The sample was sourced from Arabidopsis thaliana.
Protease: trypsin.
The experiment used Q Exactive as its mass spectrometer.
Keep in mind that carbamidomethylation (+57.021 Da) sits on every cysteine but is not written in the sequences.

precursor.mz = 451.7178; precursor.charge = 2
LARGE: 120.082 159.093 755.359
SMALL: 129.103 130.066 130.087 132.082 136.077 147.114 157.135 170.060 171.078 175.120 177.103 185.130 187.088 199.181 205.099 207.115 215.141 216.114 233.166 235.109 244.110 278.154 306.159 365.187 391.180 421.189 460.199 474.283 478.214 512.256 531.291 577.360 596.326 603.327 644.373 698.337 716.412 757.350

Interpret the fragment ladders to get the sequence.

The precursor is at m/z 451.7178, its charge is 2+, and its neutral mass is 901.421 Da.

Series: y; read from: C-terminus; start: water plus a proton (19.018):
y1 147.114: +128.096 = K
y2 278.154: +131.040 = M
y3 365.187: +87.033 = S
y4 512.256: +147.069 = F
y5 698.337: +186.081 = W
y6 755.359: +57.022 = G
From the final y ion to the full peptide (MH+): 147.07 = F

We read the b series from the N-terminus, starting from a proton (1.007):
b2 205.099: +204.092 = a gap that fits F + G (order open)
b3 391.180: +186.081 = W

Match = FGWFSMK, mass (calc.) = 901.416 Da.

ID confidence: very strong
Labelled peaks: y1 (147.114) | y2 (278.154) | y3 (365.187) | y4 (512.256) | y5 (698.337) | y6 (755.359) | b2 (205.099) | b3 (391.180) | y1-H2O (129.103) | y1-NH3 (130.087) | b2-H2O (187.088) | a2 (177.103) | FS-CO internal (207.115) | GW-CO internal (216.114) | FS internal (235.109) | GW internal (244.110) | WFS internal (421.189) | GWFS internal (478.214) | immonium F (120.082) | immonium W (159.093)